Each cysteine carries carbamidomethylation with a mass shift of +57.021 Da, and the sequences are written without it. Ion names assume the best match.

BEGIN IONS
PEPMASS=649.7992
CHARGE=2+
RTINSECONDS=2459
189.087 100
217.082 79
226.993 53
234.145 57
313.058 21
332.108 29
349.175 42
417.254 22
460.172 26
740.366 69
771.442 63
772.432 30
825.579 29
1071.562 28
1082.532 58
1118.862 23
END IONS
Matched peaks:
ion	m/z
y2 +SK	234.15
y3 +D	349.18
y6 +FMI	740.37
y9 +DQV	1082.53
b2 +SE	217.08
b3 +D	332.11
b4 +Q	460.17
a2	189.09
Putative IDs:
  SEDQVFMIDSK [99%]
Modifications: none | Formula: C55H87N13O21S | Monoisotopic mass: 1297.5860 Da | Share of listed intensity explained: 63% | Cleavages seen: 6 of 10 | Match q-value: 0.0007 | Protein match: Semaphorin-3C (SEMA3C, Q99985) | Residues: 148-158 | Measured neutral mass: 1297.584 Da | Residues whose order the peaks leave open: S1-E2, F6-I8, S10-K11

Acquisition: The sample was prepared from Homo sapiens. For digestion, trypsin was used. Instrument: Orbitrap Exploris 480 (fragmentation by HCD).